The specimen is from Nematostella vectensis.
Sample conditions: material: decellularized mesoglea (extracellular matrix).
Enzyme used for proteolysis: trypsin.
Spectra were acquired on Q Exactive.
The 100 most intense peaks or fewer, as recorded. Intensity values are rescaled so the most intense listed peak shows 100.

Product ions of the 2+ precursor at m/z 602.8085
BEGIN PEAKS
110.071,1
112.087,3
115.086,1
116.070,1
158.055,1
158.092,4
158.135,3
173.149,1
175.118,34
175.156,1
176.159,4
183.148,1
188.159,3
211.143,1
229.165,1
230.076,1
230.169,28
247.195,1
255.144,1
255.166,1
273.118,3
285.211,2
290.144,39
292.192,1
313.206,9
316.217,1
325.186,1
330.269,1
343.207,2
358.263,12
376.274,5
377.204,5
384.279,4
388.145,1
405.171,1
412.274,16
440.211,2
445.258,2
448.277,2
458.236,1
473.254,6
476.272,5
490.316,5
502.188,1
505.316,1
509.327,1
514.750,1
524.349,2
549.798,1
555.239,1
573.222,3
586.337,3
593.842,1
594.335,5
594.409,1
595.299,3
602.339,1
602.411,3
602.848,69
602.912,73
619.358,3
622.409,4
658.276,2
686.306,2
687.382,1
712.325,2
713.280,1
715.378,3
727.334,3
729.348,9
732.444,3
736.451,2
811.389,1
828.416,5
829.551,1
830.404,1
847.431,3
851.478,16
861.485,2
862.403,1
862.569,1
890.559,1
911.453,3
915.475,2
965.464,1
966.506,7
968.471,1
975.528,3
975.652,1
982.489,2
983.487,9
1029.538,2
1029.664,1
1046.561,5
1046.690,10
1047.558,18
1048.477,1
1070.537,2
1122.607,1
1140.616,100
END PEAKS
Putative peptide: (tmt)-M(ox)VPLNDDR [0.90]
Modifications: a TMT 6/10/11-plex tag on the N-terminus and oxidation on M1
Calculated mass: 1203.6121 Da
Intensity explained: 31%
Observed mass: 1203.602 Da
Identified fragments:
  112.087 imm(R-17)
  158.092 y1-17
  175.118 y1
  230.169 cleaved tag
  273.118 y2-17
  290.144 y2
  325.186 int(PLN)
  377.204 b1
  388.145 y3-17
  405.171 y3
  412.274 b2-64
  440.211 int(PLND)
  448.277 a2
  476.272 b2
  502.188 y4-17
  509.327 b3-64
  555.239 int(PLNDD)
  622.409 b4-64
  712.325 y6-17
  729.348 y6
  736.451 b5-64
  811.389 y7-17
  828.416 y7
  851.478 b6-64
  915.475 b6
  966.506 b7-64